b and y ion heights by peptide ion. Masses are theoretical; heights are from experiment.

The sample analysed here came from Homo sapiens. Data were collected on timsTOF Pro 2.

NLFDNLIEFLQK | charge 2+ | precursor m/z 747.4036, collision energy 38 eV
490.230 -> I=5933 = b4
664.366 -> I=4229 = y5
777.451 -> I=7153 = y6
890.535 -> I=10000 = y7
959.483 -> I=3171 = b8
1004.578 -> I=4553 = y8
1119.604 -> I=3252 = y9
1266.673 -> I=5366 = y10

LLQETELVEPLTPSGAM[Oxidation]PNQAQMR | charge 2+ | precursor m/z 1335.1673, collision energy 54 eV
434.218 -> I=9575 = y3
585.324 -> I=10000 = b5
714.367 -> I=8452 = b6
827.451 -> I=7466 = b7
844.409 -> I=5493 = y7
926.519 -> I=7466 = b8
991.445 -> I=4929 = y8
1055.562 -> I=7607 = b9
1119.503 -> I=6055 = y10
1265.699 -> I=3098 = b11
1303.588 -> I=3381 = y12
1366.746 -> I=6899 = b12
1614.773 -> I=7607 = y15

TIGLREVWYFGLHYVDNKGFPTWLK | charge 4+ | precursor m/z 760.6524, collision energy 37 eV
385.245 -> I=8789 = b4
488.784 -> I=6362 = y8++
545.806 -> I=8486 = y9++
644.377 -> I=6895 = y5
661.848 -> I=10000 = b11++
769.457 -> I=4546 = b7
802.915 -> I=6895 = y13++
848.466 -> I=7881 = y7
887.967 -> I=3635 = y15++
961.502 -> I=4924 = y16++
975.499 -> I=8408 = b16++
1032.521 -> I=5303 = b17++
1043.033 -> I=4924 = y17++

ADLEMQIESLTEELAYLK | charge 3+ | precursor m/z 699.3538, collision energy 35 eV
260.197 -> I=5688 = y2
300.155 -> I=5933 = b3
423.260 -> I=2646 = y3
429.198 -> I=2646 = b4
483.761 -> I=2744 = y8++
494.297 -> I=5933 = y4
560.238 -> I=4854 = b5
607.381 -> I=8384 = y5
648.340 -> I=4656 = y11++
688.297 -> I=7598 = b6
736.424 -> I=1030 = y6
801.381 -> I=3530 = b7
865.467 -> I=6665 = y7
930.424 -> I=2991 = b8
966.514 -> I=10000 = y8
1017.456 -> I=2744 = b9
1079.598 -> I=3726 = y9
1166.630 -> I=3137 = y10
1231.588 -> I=2598 = b11
1295.673 -> I=3872 = y11

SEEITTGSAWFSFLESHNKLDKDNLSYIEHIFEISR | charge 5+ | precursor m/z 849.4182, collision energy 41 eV
217.082 -> I=6289 = b2
326.177 -> I=10000 = y5++
346.124 -> I=7188 = b3
375.235 -> I=5327 = y3
459.209 -> I=6528 = b4
504.278 -> I=3413 = y4
515.769 -> I=7905 = y8++
560.256 -> I=7363 = b5
572.311 -> I=4790 = y9++
651.346 -> I=9224 = y5
653.843 -> I=5688 = y10++
661.304 -> I=2634 = b6
697.359 -> I=4790 = y11++
718.325 -> I=8921 = b7
753.901 -> I=4731 = y12++
764.430 -> I=3474 = y6
805.357 -> I=3293 = b8
810.923 -> I=7305 = y13++
868.436 -> I=4250 = y14++
901.489 -> I=1198 = y7
932.484 -> I=3652 = y15++
955.434 -> I=2815 = b17++
989.997 -> I=7065 = y16++
1012.455 -> I=2634 = b18++
1030.532 -> I=3354 = y8
1046.539 -> I=6108 = y17++
1133.045 -> I=4551 = b20++
1143.616 -> I=539 = y9
1190.558 -> I=4851 = b21++
1209.542 -> I=2156 = b11
1236.137 -> I=3232 = y20++
1393.711 -> I=3594 = y11
1550.730 -> I=539 = b27++

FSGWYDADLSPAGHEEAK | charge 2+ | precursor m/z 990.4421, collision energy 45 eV
476.235 -> I=3999 = y4
478.208 -> I=7817 = b4
613.294 -> I=5361 = y5
641.272 -> I=4636 = b5
670.315 -> I=8271 = y6
741.353 -> I=3772 = y7
756.299 -> I=1954 = b6
827.336 -> I=3091 = b7
838.405 -> I=10000 = y8
925.437 -> I=9048 = y9
942.363 -> I=2046 = b8
1038.521 -> I=3181 = y10
1055.447 -> I=5908 = b9
1142.479 -> I=4500 = b10
1153.548 -> I=5317 = y11
1224.585 -> I=2046 = y12
1239.532 -> I=1909 = b11
1339.612 -> I=2455 = y13
1367.590 -> I=1409 = b13
1502.676 -> I=1500 = y14

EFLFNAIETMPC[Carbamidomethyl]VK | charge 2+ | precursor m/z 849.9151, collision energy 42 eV
277.118 -> I=4915 = b2
390.202 -> I=3835 = b3
406.212 -> I=4656 = y3
503.265 -> I=3835 = y4
537.271 -> I=2328 = b4
634.305 -> I=3879 = y5
651.314 -> I=3362 = b5
722.351 -> I=2026 = b6
735.353 -> I=2673 = y6
835.435 -> I=2803 = b7
864.395 -> I=8018 = y7
964.477 -> I=4353 = b8
977.479 -> I=10000 = y8
1048.517 -> I=3103 = y9
1065.525 -> I=2673 = b9
1162.559 -> I=2759 = y10
1196.566 -> I=388 = b10
1309.628 -> I=3103 = y11

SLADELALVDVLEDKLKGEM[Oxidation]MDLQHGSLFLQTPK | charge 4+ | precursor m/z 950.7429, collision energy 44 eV
345.213 -> I=7612 = y3
387.187 -> I=4851 = b4
473.272 -> I=5073 = y4
516.230 -> I=5151 = b5
564.314 -> I=10000 = y10++
629.314 -> I=8433 = b6
684.885 -> I=6792 = y12++
700.351 -> I=6865 = b7
733.424 -> I=671 = y6
813.435 -> I=3879 = b8
846.508 -> I=6641 = y7
881.437 -> I=8062 = y15++
933.540 -> I=1940 = y8
945.958 -> I=6118 = y16++
1127.621 -> I=4924 = y10
1337.683 -> I=5151 = y23++
1494.265 -> I=6719 = y26++

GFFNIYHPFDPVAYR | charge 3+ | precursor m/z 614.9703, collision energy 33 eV
409.219 -> I=500 = y3
466.208 -> I=2778 = b4
482.748 -> I=5942 = y8++
551.277 -> I=5225 = y9++
562.272 -> I=3110 = b9++
579.293 -> I=2222 = b5
605.341 -> I=8169 = y5
632.809 -> I=5054 = y10++
689.351 -> I=3945 = y11++
720.367 -> I=3555 = y6
746.373 -> I=4500 = y12++
819.907 -> I=6890 = y13++
867.436 -> I=4277 = y7
964.489 -> I=10000 = y8
1101.548 -> I=3389 = y9
1264.611 -> I=3223 = y10

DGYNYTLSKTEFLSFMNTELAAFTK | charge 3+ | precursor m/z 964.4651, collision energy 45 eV
336.119 -> I=5479 = b3
395.229 -> I=7559 = y3
450.162 -> I=3333 = b4
466.266 -> I=5239 = y4
497.764 -> I=6367 = y9++
537.303 -> I=4226 = y5
613.225 -> I=5596 = b5
650.387 -> I=4822 = y6
680.334 -> I=7915 = y12++
710.325 -> I=5479 = b12++
714.273 -> I=3035 = b6
779.430 -> I=7261 = y7
827.357 -> I=3928 = b7
880.477 -> I=5059 = y8
914.389 -> I=3809 = b8
994.520 -> I=10000 = y9
1006.459 -> I=3809 = b17++
1033.019 -> I=3989 = y18++
1056.983 -> I=3691 = b18++
1089.561 -> I=4761 = y19++
1125.561 -> I=7261 = y10
1140.085 -> I=4404 = y20++
1178.046 -> I=1488 = b20++
1272.574 -> I=4226 = b11
1272.629 -> I=1131 = y11
1278.638 -> I=1846 = y22++
1359.661 -> I=2917 = y12
1419.643 -> I=3096 = b12
1472.745 -> I=2262 = y13
1532.727 -> I=3215 = b13
1619.759 -> I=2440 = b14

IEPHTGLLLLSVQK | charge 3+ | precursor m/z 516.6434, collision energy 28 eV
275.171 -> I=2452 = y2
461.272 -> I=2644 = y4
477.246 -> I=2314 = b4
574.356 -> I=9258 = y5
578.293 -> I=2893 = b5
604.872 -> I=2507 = y11++
635.315 -> I=3140 = b6
653.398 -> I=2866 = y12++
687.440 -> I=1598 = y6
701.409 -> I=248 = b13++
748.399 -> I=10000 = b7
800.524 -> I=2754 = y7
861.483 -> I=4407 = b8
913.608 -> I=1625 = y8
970.630 -> I=1350 = y9
974.567 -> I=1625 = b9
1071.677 -> I=1295 = y10
1208.736 -> I=1350 = y11